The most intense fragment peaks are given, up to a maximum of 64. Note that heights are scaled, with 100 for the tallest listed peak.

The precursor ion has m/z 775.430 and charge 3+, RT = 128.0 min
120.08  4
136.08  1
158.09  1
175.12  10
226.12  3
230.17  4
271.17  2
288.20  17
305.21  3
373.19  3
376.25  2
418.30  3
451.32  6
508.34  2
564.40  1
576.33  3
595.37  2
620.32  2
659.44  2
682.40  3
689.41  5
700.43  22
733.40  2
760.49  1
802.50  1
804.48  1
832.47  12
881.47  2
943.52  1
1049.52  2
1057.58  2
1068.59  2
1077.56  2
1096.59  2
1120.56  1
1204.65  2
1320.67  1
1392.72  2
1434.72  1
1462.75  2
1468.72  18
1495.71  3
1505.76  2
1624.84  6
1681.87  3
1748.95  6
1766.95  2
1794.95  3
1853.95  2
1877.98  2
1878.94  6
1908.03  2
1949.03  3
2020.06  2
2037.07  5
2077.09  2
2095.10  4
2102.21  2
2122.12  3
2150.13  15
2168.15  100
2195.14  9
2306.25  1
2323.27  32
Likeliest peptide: no peptide assigned
Precursor neutral mass: 2323.268 Da

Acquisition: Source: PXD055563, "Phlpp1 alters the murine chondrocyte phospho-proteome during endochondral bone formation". In terms of species, the sample is from Mus musculus. The sample: material: chondrocytes; extract: total protein (unenriched); fraction: 10. Proteolysis was carried out with trypsin. Mass spectrometer: Orbitrap Fusion Lumos.